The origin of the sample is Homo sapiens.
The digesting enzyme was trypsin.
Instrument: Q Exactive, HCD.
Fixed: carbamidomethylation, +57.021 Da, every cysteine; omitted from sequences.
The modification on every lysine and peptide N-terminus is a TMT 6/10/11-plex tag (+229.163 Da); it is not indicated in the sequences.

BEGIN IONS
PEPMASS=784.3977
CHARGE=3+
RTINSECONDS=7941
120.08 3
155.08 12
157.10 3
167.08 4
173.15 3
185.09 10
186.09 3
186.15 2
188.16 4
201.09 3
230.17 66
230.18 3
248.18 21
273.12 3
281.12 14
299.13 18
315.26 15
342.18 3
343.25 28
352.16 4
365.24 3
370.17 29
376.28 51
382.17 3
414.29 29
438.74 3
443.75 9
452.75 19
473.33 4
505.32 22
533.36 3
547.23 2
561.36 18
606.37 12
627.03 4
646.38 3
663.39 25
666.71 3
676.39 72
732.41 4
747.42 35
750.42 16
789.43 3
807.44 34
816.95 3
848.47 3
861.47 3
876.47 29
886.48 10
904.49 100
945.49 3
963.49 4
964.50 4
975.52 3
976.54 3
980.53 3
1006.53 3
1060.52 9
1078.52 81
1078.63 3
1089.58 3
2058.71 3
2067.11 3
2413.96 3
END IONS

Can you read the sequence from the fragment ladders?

Precursor record: m/z 784.3977 | charge 3+ | neutral mass 2350.171 Da.

The y series is read from the C-terminus and starts from water plus a proton (19.018):
y1 376.28: +357.26 = K(+229.16)
y2 505.32: +129.04 = E
y3 606.37: +101.05 = T
y4 663.39: +57.02 = G
y5 750.42: +87.03 = S
y6 807.44: +57.02 = G
y7 904.49: +97.05 = P
y9 1089.58: +185.09 = a gap that may be A + N, or G + Q (this step gives no order)
Going from the last y ion to the whole peptide (MH+): 1261.60 = an open gap

The b series goes from the N-terminus, and its starting value is a proton (1.007):
b1 343.25: +342.24 = L/I with the terminal +229.16
b2 414.29: +71.04 = A
b3 561.36: +147.07 = F
b4 676.39: +115.03 = D
b5 747.42: +71.03 = A
b6 876.47: +129.05 = E
b7 963.49: +87.02 = S
b8 1078.52: +115.03 = D

From b 1078.52, y 1089.58 and the neutral mass: 184.09 = a gap that may be P + S (this step gives no order)

Combined: LAFDAESD[gap 184.09][gap 185.09]PGSGTEK. These steps give only the mass of each gap. L stands for leucine or isoleucine, which have the same mass.

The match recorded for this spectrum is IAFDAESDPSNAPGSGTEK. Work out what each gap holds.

184.09 = PS (calculated 184.085)
185.09 = NA (calculated 185.080)
Its calculated mass is 2350.169 Da, and the precursor gives 2350.171.

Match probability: 0.99
Fragment annotation: 376.28 y1; 505.32 y2; 606.37 y3; 663.39 y4; 750.42 y5; 807.44 y6; 904.49 y7; 452.75 y7^2; 1089.58 y9; 343.25 b1; 414.29 b2; 561.36 b3; 676.39 b4; 747.42 b5; 876.47 b6; 963.49 b7; 1078.52 b8; 732.41 y5-H2O; 789.43 y6-H2O; 886.48 y7-H2O; 443.75 y7-H2O^2; 945.49 b7-H2O; 1060.52 b8-H2O; 315.26 a1; 533.36 a3; 848.47 a6; 155.08 int. PG; 157.10 int. PS-CO; 167.08 int. PS-H2O; 185.09 int. PS; 186.09 int. NA; 201.09 int. AE; 273.12 int. SNA; 281.12 int. PSN-H2O; 299.13 int. PSN; 370.17 int. PSNA; 120.08 imm. F; 230.17 tag ion; 964.50 b7 isotope